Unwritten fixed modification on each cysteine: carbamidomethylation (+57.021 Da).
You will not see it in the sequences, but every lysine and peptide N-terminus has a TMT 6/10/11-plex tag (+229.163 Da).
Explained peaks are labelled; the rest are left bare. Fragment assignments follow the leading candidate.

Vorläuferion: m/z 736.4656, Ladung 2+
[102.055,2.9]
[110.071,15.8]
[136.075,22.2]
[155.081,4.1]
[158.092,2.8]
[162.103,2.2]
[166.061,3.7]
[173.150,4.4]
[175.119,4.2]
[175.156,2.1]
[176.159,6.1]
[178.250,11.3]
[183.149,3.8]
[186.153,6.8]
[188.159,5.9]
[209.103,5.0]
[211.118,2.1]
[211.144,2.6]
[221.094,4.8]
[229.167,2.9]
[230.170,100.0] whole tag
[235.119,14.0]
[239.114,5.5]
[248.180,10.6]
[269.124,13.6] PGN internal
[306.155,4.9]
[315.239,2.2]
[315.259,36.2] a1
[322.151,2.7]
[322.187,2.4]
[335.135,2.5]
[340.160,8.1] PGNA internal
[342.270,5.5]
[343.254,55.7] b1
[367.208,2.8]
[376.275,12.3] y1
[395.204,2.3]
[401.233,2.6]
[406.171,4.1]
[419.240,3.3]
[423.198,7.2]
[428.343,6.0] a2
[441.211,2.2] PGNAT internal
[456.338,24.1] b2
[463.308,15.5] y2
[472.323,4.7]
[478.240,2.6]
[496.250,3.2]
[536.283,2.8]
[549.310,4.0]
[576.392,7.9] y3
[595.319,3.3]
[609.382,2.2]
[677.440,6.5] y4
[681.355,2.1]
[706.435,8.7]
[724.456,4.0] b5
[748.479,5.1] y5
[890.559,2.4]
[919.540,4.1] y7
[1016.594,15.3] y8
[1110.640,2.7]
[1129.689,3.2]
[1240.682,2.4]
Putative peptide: LLPGNATISK
Posterior probability: 0.99
Other possibilities: nothing close
Mods: only the fixed ones
Share of listed intensity explained: 58%
Measured neutral mass: 1470.917 Da
Order taken from the database: G4-N5

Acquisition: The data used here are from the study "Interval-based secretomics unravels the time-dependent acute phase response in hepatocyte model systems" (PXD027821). Sample from Homo sapiens. The sample: material: secretome (cell culture supernatant). Protein digestion was performed with trypsin. The measurements were made on Q Exactive.